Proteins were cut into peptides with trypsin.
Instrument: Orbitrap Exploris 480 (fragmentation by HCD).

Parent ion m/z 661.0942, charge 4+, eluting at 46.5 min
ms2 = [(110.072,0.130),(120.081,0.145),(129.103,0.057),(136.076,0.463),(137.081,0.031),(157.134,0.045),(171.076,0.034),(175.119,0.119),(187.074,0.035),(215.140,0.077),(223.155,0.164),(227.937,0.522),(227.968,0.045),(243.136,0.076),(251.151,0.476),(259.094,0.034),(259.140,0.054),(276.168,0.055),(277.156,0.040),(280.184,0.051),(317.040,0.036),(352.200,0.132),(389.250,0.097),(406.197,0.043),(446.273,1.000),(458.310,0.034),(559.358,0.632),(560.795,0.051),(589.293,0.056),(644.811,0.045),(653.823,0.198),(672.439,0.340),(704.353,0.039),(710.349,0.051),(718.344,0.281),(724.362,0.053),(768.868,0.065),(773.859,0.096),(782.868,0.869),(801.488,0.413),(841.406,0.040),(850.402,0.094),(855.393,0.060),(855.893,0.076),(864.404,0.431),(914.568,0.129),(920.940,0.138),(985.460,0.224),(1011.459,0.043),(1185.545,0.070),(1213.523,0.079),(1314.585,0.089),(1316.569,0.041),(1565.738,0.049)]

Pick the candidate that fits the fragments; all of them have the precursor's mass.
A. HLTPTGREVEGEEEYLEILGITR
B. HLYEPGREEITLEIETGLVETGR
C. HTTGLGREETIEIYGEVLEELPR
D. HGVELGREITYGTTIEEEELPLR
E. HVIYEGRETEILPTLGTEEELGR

HLTPTGREVEGEEEYLEILGITR, candidate A. Matches among the b and y ions: 18 for A, 2 for B, 1 for C, 1 for D and 2 for E.

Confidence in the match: confident, 99%
Fragment matches: y1 at 175.119; y2 at 276.168; y3 at 389.250; y4 at 446.273; y5 at 559.358; y5^2+ at 280.184; y6 at 672.439; y7 at 801.488; y8 at 914.568; b2 at 251.151; b3 at 352.200; b10^2+ at 560.795; b12^2+ at 653.823; b13^2+ at 718.344; b14^2+ at 782.868; b15^2+ at 864.404; b16^2+ at 920.940; b17^2+ at 985.460; y2-NH3 at 259.140; y12-NH3^2+ at 724.362; b12-H2O^2+ at 644.811; b14-H2O^2+ at 773.859; b15-H2O^2+ at 855.393; b15-NH3^2+ at 855.893; a2 at 223.155; internal EG at 187.074; internal LT at 215.140; internal LE at 243.136; internal EE at 259.094; internal YL at 277.156; internal EYL at 406.197; imm. H at 110.072; imm. Y at 136.076; imm. Y 13C at 137.081